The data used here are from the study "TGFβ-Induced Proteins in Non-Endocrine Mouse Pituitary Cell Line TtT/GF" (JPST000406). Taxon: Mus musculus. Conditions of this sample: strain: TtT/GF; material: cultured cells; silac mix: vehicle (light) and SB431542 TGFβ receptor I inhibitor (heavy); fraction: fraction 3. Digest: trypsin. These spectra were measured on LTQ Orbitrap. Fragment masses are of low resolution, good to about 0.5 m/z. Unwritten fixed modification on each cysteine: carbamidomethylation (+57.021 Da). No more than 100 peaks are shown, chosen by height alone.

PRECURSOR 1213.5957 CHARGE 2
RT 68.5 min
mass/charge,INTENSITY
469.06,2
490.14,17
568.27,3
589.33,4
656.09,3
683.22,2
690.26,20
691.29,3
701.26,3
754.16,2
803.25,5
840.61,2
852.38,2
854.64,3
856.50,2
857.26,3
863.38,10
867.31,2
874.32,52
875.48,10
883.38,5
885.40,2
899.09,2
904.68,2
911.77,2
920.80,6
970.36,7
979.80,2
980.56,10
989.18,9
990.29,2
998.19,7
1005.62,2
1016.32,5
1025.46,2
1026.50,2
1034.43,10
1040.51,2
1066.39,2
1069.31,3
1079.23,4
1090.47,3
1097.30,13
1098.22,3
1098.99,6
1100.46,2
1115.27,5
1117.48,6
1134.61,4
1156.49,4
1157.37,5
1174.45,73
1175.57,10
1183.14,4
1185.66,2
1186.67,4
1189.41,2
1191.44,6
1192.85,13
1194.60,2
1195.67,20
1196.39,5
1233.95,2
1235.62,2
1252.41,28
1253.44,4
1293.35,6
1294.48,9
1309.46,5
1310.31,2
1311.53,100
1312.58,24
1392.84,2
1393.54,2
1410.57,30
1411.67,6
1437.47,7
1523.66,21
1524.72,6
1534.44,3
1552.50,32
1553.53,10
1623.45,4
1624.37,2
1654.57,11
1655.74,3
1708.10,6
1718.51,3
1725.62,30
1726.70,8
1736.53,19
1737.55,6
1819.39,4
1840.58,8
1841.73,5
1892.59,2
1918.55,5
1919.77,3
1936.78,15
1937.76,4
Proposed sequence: GTAEGAVDAMLVHGQDAITVSNGGR (high, 99%)
Chemical formula: C99H164N32O37S
Mass error: +4.6 ppm
Share of listed intensity explained: 81%
Cleavages seen: 16 of 24
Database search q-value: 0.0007
From protein: ER membrane protein complex subunit 1 (Emc1, Q8C7X2)
Protein positions: 82-106
Taxon: Mus musculus
Labelled peaks: y5 (490.14), y7 +TV (690.26), y8 +I (803.25), y9 +A (874.32), y10 +D (989.18), y11 +Q (1117.48), y12 +G (1174.45), y13 +H (1311.53), y14 +V (1410.57), y15 +L (1523.66), y16 +M (1654.57), y17 +A (1725.62), y17^2 (863.38), y18 +D (1840.58), y18^2 (920.80), y19^2 +V (970.36), y21^2 +GA (1034.43), y22^2 +E (1098.99), b8 (701.26), b11 +AML (1016.32), b12 +V (1115.27), b13 +H (1252.41), b14 +G (1309.46), b15 +Q (1437.47), b16 +D (1552.50), b17 +A (1623.45), b18 +I (1736.53), b20 +TV (1936.78), y9-NH3 (857.26), y11-NH3 (1100.46), y12-H2O (1156.49), y12-NH3 (1157.37), y13-NH3 (1294.48), y14-NH3 (1393.54), b6-H2O (469.06), b7-H2O (568.27), b8-H2O (683.22), b9-H2O (754.16), b12-H2O (1097.30), y7+i (691.29), y9+i (875.48), y10+i (990.29), b12-H2O+i (1098.22), y12+i (1175.57), b13+i (1253.44), b14+i (1310.31), y13+i (1312.58), y14+i (1411.67), y15+i (1524.72), b16+i (1553.53), b17+i (1624.37), y16+i (1655.74), y17+i (1726.70), b18+i (1737.55), y18+i (1841.73), b20+i (1937.76)